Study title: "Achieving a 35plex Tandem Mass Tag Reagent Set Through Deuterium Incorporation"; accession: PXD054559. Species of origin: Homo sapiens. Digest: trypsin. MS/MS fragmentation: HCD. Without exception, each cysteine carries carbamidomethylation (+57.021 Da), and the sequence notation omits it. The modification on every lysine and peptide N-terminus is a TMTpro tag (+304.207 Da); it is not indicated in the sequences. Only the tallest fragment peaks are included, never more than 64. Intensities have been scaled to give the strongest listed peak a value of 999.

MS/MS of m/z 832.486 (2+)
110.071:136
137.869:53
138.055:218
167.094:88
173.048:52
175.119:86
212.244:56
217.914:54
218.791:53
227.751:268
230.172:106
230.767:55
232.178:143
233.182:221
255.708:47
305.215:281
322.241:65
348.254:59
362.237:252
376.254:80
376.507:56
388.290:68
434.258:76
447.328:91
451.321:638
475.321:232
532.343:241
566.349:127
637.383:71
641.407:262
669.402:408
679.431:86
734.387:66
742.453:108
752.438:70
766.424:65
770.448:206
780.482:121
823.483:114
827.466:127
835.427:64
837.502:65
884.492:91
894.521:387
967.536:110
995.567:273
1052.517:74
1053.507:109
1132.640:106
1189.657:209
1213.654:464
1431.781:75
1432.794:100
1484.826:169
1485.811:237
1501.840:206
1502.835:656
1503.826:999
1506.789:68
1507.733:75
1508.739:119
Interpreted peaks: y1 451.321, y2 566.349, y3 679.431, y4 780.482, y5 837.502, y6 894.521, y7 995.567, y8 1132.640, y9 1189.657, b1 362.237, b2 475.321, b3 532.343, b4 669.402, b5 770.448, b6 827.466, b7 884.492, b10 1213.654, b5-H2O 752.438, b8-H2O 967.536, a2 447.328, a4 641.407, a5 742.453, precursor-H2O++ 823.483, H immonium 110.071, intact tag 305.215
Suggested sequence: GLGHTGGTLDK - 99%
Formula: C60[13C]14H124N16[15N]4O22
Calculated mass: 1662.9550 Da
Share of listed intensity explained: 51%
Bonds covered: 10 of 10
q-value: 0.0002
Observed mass: 1662.957 Da